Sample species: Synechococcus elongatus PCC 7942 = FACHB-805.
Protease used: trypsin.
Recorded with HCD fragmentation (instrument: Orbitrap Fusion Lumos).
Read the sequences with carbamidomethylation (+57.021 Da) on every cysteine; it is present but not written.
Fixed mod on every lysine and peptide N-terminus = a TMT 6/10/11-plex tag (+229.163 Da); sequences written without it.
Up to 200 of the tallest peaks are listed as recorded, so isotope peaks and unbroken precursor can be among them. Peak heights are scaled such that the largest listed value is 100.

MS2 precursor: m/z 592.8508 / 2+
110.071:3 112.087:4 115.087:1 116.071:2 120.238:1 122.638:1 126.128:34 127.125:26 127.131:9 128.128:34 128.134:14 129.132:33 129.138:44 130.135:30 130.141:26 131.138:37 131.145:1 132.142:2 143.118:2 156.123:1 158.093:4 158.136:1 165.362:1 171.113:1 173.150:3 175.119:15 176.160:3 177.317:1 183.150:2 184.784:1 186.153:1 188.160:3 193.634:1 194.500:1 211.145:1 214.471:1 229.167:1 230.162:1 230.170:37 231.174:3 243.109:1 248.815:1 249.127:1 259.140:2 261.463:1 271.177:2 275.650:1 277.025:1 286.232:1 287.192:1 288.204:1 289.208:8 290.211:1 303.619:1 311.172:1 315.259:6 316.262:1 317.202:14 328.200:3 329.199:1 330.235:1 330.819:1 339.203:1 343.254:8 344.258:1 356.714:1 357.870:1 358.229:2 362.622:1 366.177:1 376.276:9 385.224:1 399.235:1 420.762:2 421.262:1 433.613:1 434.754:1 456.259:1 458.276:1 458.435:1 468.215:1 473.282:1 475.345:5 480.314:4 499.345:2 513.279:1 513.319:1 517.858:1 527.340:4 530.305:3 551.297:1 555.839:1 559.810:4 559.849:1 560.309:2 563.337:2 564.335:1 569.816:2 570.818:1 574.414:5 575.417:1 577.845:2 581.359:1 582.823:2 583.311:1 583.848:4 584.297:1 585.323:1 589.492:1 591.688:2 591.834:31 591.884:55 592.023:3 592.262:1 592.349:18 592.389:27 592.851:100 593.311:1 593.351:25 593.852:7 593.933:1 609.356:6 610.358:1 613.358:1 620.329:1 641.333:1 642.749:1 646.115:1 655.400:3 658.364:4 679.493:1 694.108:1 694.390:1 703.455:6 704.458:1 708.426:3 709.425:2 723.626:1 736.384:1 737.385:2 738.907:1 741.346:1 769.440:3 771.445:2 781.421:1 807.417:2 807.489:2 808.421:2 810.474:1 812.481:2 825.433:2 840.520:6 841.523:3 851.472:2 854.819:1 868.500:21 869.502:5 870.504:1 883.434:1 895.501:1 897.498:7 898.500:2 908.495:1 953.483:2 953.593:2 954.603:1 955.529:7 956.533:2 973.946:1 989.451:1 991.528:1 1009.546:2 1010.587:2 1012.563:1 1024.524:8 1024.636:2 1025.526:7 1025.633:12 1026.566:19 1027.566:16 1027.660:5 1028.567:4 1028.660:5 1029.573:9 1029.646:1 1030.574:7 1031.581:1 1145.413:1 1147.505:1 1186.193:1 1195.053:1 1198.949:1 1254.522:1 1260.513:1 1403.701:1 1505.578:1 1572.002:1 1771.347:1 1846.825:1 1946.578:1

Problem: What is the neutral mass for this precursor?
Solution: With 1.00728 as the proton mass, (m/z − 1.00728) × 2 = 1183.687 Da.

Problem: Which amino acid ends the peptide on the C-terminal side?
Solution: R = arginine.

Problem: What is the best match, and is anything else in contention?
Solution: SPIQGGAGIR [0.99]

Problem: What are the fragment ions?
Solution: 175.119: y1; 288.204: y2; 473.282: y5; 530.305: y6; 658.364: y7; 771.445: y8; 868.500: y9; 434.754: y9^2; 317.202: b1; 527.340: b3; 655.400: b4; 769.440: b6; 897.498: b8; 1010.587: b9; 158.093: y1-NH3; 271.177: y2-NH3; 328.200: y3-NH3; 399.235: y4-NH3; 456.259: y5-NH3; 513.279: y6-NH3; 641.333: y7-NH3; 851.472: y9-NH3; 289.208: a1; 499.345: a3; 869.502: a8; 583.848: parent-H2O^2; 592.851: parent^2; 243.109: internal-QGG; 339.203: internal-PIQ; 112.087: Imm-R-NH3; 230.170: whole tag; 126.128: tag reporter; 127.125: tag reporter; 127.131: tag reporter; 128.128: tag reporter; 128.134: tag reporter; 129.132: tag reporter; 129.138: tag reporter; 130.135: tag reporter; 130.141: tag reporter; 131.138: tag reporter; 131.145: tag reporter; 132.142: tag reporter+i; 231.174: whole tag+i; 290.211: a1+i; 329.199: y3-NH3+i; 593.351: parent^2+i; 593.852: parent^2+2i; 870.504: a8+i; 898.500: b8+i